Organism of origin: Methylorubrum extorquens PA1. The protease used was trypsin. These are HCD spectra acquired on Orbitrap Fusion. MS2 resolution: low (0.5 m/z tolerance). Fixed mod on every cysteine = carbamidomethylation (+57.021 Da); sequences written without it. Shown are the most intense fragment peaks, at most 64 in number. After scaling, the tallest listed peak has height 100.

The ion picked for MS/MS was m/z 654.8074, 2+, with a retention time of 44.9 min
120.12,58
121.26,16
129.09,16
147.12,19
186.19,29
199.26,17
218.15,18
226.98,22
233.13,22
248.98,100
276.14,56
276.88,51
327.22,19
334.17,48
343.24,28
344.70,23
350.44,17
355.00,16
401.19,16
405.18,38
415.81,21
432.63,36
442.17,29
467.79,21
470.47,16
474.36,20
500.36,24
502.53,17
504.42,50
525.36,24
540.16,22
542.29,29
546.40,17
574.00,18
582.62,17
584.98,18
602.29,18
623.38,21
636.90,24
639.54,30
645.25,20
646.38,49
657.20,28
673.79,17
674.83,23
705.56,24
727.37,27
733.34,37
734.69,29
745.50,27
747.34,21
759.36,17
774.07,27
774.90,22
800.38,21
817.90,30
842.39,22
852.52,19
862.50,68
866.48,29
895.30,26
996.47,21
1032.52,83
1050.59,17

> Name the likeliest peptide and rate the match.
FEGLENDVETR [firm]

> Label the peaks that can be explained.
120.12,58 [unknown]
121.26,16 [unknown]
129.09,16 [unknown]
147.12,19 [unknown]
186.19,29 [unknown]
199.26,17 [unknown]
218.15,18 [unknown]
226.98,22 [unknown]
233.13,22 [unknown]
248.98,100 [unknown]
276.14,56 [y2]
276.88,51 [unknown]
327.22,19 [unknown]
334.17,48 [b3]
343.24,28 [unknown]
344.70,23 [unknown]
350.44,17 [unknown]
355.00,16 [unknown]
401.19,16 [unknown]
405.18,38 [y3]
415.81,21 [unknown]
432.63,36 [unknown]
442.17,29 [unknown]
467.79,21 [unknown]
470.47,16 [unknown]
474.36,20 [unknown]
500.36,24 [unknown]
502.53,17 [unknown]
504.42,50 [y4]
525.36,24 [unknown]
540.16,22 [unknown]
542.29,29 [unknown]
546.40,17 [unknown]
574.00,18 [unknown]
582.62,17 [unknown]
584.98,18 [unknown]
602.29,18 [y5-NH3]
623.38,21 [unknown]
636.90,24 [unknown]
639.54,30 [unknown]
645.25,20 [unknown]
646.38,49 [unknown]
657.20,28 [unknown]
673.79,17 [unknown]
674.83,23 [unknown]
705.56,24 [unknown]
727.37,27 [unknown]
733.34,37 [y6]
734.69,29 [unknown]
745.50,27 [unknown]
747.34,21 [unknown]
759.36,17 [unknown]
774.07,27 [unknown]
774.90,22 [unknown]
800.38,21 [unknown]
817.90,30 [unknown]
842.39,22 [unknown]
852.52,19 [unknown]
862.50,68 [y7]
866.48,29 [unknown]
895.30,26 [unknown]
996.47,21 [unknown]
1032.52,83 [y9]
1050.59,17 [unknown]

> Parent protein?
Methylenetetrahydrofolate reductase (Mchl_1881, B7KV73), residues 240 to 250.

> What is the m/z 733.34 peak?
The peak at m/z 733.34 is y6: the last 6 residues (NDVETR), charge 1+.

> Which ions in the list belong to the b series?
b3.